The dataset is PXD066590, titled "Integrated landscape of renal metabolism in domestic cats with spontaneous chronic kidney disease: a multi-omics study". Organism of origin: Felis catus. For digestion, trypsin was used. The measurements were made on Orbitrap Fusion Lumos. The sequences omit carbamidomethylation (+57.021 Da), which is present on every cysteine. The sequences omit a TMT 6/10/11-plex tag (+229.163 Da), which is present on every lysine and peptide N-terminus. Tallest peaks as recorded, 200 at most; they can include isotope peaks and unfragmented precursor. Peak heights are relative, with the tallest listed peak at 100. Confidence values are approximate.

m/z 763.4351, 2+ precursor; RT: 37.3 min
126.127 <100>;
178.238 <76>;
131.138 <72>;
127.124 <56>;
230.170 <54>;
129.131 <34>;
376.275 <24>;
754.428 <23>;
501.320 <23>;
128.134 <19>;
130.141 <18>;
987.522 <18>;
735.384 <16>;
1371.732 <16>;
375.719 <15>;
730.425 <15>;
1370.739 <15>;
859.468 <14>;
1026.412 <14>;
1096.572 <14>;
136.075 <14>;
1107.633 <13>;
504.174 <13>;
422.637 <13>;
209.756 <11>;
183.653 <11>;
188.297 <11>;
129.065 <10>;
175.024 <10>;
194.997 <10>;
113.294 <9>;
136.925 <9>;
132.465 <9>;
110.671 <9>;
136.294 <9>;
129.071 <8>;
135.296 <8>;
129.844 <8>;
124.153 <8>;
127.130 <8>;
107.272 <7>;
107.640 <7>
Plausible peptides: {"SLATQEQYK": "secure"}
Modified residues: only the fixed ones | Molecular formula: C62[13C]8H114N14[15N]2O21 | Neutral mass: 1524.856 Da | Order not fixed by the main ion series: S1-L2, T4-Q5
Ion assignments: tag reporter at 126.127 | tag reporter at 127.124 | tag reporter at 127.130 | tag reporter at 128.134 | tag reporter at 129.131 | tag reporter at 130.141 | tag reporter at 131.138 | imm Y at 136.075 | whole tag at 230.170 | y1 at 376.275 | b3 at 501.320 | b5 at 730.425 | precursor-H2O^2 at 754.428 | b6 at 859.468 | b7 at 987.522 | y7 at 1096.572